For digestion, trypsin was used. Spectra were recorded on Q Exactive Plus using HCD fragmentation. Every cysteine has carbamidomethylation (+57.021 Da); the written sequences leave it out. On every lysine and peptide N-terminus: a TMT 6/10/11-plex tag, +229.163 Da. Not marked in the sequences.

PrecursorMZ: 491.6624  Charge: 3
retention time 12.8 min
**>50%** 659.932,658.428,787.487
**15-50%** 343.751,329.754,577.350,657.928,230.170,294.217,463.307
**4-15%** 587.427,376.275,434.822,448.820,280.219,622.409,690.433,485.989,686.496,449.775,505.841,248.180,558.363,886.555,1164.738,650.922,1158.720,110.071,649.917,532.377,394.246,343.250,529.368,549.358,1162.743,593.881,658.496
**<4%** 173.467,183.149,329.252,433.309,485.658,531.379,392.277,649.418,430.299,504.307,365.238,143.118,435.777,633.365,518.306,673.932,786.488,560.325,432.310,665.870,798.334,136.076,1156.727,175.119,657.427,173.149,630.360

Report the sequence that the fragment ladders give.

The precursor m/z of 491.6624 at charge 3+ translates to a neutral mass of 1471.965 Da.

y ladder from the C-terminus, baseline water + proton = 19.018:
y1 376.275: +357.257 = K(+229.16)
y2 463.307: +87.032 = S
y3 577.350: +114.043 = N
y4 690.433: +113.083 = L/I
y5 787.487: +97.054 = P
y6 886.555: +99.068 = V
The last y ion falls 586.42 short of MH+, which corresponds to K(+229.16) with the terminal +229.16

b series, read from the N-terminus, beginning at a proton (1.007):
b1 587.427: +586.420 = K(+229.16) with the terminal +229.16
b2 686.496: +99.069 = V

The match is the peptide KVPLNSK. Its calculated mass is 1471.969 Da. Note that the steps do not separate L from I.

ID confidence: firm
Peak assignments:
376.275: y1
463.307: y2
577.350: y3
690.433: y4
787.487: y5
394.246: y5²⁺
886.555: y6
587.427: b1
294.217: b1²⁺
686.496: b2
343.751: b2²⁺
392.277: b3²⁺
448.820: b4²⁺
505.841: b5²⁺
549.358: b6²⁺
560.325: y3-NH3
658.496: a2
485.658: p-H2O³⁺
485.989: p-NH3³⁺
230.170: intact tag